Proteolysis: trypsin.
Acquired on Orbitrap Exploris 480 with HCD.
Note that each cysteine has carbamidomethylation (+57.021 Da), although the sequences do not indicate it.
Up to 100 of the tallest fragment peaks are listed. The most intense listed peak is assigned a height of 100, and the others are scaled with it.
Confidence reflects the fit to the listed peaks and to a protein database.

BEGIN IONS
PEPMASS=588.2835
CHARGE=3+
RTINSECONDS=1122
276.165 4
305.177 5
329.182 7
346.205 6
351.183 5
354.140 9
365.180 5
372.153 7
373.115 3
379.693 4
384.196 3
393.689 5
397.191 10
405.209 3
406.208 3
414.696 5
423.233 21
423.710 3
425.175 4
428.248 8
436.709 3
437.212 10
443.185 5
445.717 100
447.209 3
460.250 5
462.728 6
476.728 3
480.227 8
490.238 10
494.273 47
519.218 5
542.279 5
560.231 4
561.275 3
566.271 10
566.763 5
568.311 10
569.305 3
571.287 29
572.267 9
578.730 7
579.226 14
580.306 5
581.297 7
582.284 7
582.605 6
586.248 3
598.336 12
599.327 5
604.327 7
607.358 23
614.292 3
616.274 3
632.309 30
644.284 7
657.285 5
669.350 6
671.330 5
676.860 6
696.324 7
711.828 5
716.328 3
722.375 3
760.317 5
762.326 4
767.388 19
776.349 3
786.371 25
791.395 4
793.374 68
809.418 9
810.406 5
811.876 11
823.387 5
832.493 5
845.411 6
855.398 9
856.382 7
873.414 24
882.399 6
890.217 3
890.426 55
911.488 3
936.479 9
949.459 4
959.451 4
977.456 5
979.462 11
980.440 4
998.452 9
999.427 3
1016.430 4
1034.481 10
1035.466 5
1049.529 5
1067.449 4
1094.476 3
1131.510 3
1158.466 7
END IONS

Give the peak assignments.
305.177 y3 +ASK, 581.297 y5 +FE, 696.324 y6 +D, 793.374 y7 +P, 397.191 y7(2+), 890.426 y8 +P, 445.717 y8(2+), 977.456 y9 +S, 1034.481 y10 +G, 566.271 y11(2+) +P, 519.218 b5, 632.309 b6 +L, 365.180 b7(2+) +P, 786.371 b8 +G, 393.689 b8(2+), 873.414 b9 +S, 437.212 b9(2+), 776.349 y7-NH3, 436.709 y8-H2O(2+), 959.451 y9-H2O, 480.227 y9-H2O(2+), 568.311 b6-CH4SO, 614.292 b6-H2O, 809.418 b9-CH4SO, 855.398 b9-H2O, 856.382 b9-NH3, 476.728 b10-H2O(2+), 582.284 p-H2O(3+), 582.605 p-NH3(3+), 428.248 int. KGEL, 560.231 int. PDFEA, 586.248 int. PPDFE, 657.285 int. PPDFEA

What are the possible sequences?
GM(ox)KGELPGSPPDFEASK
Confidence in the match: firm, 99%

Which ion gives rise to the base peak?
The ion observed at m/z 445.717 is y8(2+). It represents the last 8 residues (PPDFEASK), charge 2+.